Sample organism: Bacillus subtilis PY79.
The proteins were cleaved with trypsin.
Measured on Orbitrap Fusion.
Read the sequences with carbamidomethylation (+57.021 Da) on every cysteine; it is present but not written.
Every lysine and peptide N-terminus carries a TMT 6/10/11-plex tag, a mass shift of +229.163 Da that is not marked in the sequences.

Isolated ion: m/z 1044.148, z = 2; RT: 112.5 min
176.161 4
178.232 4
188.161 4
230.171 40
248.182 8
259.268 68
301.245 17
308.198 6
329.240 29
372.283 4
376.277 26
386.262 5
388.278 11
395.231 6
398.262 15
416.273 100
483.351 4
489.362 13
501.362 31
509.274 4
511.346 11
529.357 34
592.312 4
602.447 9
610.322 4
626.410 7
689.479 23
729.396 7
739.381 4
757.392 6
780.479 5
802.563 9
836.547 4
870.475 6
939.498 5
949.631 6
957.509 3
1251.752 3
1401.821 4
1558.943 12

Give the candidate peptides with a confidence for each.
1. VSIPPLSNTFISLIK | 99%

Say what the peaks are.
cleaved tag at 230.171; a1 at 301.245; int. IPP at 308.198; b1 at 329.240; y1 at 376.277; a2 at 388.278; int. SIPP at 395.231; b2-H2O at 398.262; b2 at 416.273; y2 at 489.362; a3 at 501.362; int. PPLSN at 509.274; b3-H2O at 511.346; b3 at 529.357; y3 at 602.447; int. PPLSNT at 610.322; b4 at 626.410; y4 at 689.479; y5 at 802.563; b6 at 836.547; y6 at 949.631; y9 at 1251.752; y12 at 1558.943

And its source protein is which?
L-cystine transport system permease protein TcyB (tcyB, P42200), residues 157 to 171.

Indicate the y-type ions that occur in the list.
y1, y2, y3, y4, y5, y6, y9 and y12.

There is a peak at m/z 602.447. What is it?
Assignment for m/z 602.447: y3, i.e. the last 3 residues (LIK), charge 1+.